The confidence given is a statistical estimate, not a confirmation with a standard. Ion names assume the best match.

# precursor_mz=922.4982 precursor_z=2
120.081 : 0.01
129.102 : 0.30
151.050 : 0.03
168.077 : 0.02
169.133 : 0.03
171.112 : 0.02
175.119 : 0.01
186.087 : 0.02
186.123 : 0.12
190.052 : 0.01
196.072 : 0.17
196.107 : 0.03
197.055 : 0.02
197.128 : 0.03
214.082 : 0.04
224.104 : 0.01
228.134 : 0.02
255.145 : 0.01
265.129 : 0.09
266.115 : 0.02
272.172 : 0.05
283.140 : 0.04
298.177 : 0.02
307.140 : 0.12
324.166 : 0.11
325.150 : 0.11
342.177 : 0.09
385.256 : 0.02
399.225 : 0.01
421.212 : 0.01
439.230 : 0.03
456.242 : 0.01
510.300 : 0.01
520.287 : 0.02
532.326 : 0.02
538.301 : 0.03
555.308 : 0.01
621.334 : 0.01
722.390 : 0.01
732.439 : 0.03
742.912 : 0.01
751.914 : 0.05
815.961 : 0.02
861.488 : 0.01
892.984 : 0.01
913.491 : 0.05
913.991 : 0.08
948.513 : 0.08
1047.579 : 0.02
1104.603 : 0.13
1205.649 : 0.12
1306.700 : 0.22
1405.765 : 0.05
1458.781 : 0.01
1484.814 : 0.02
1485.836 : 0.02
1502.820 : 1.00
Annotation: 175.119 [y(1)]; 272.172 [y(2)]; 385.256 [y(3)]; 532.326 [y(4)]; 732.439 [y(6)]; 861.488 [y(7)]; 948.513 [y(8)]; 1047.579 [y(9)]; 1104.603 [y(10)]; 1205.649 [y(11)]; 1306.700 [y(12)]; 1405.765 [y(13)]; 1502.820 [y(14)]; 751.914 [y(14)²⁺]; 815.961 [y(15)²⁺]; 214.082 [b(2)]; 342.177 [b(3)]; 439.230 [b(4)]; 538.301 [b(5)]; 255.145 [y(2)-NH3]; 1484.814 [y(14)-H2O]; 742.912 [y(14)-H2O²⁺]; 196.072 [b(2)-H2O]; 197.055 [b(2)-NH3]; 324.166 [b(3)-H2O]; 325.150 [b(3)-NH3]; 520.287 [b(5)-H2O]; 621.334 [b(6)-H2O]; 722.390 [b(7)-H2O]; 186.087 [a(2)]; 510.300 [a(5)]; 913.491 [prec-H2O²⁺]; 913.991 [prec-NH3²⁺]; 169.133 [internal PV-CO]; 186.123 [internal GK]; 197.128 [internal PV]; 298.177 [internal PVT]; 399.225 [internal PVTT]; 456.242 [internal PVTTG]; 120.081 [immonium F]
Sequence: (+42.01)-NGKPVTTGVSETVFLPR
Probability: 0.99
Could also be: -
Modifications: acetylation on the N-terminus; Theoretical neutral mass: 1842.9840 Da; Error: -1.1 ppm; Share of listed intensity explained: 79%; Protein match: HLA class II histocompatibility antigen, DR alpha chain (HLA-DRA, P01903); Protein positions: 149-165; Observed mass: 1842.982 Da

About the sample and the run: The material is from Homo sapiens. Protease for the digest: trypsin. These are HCD spectra.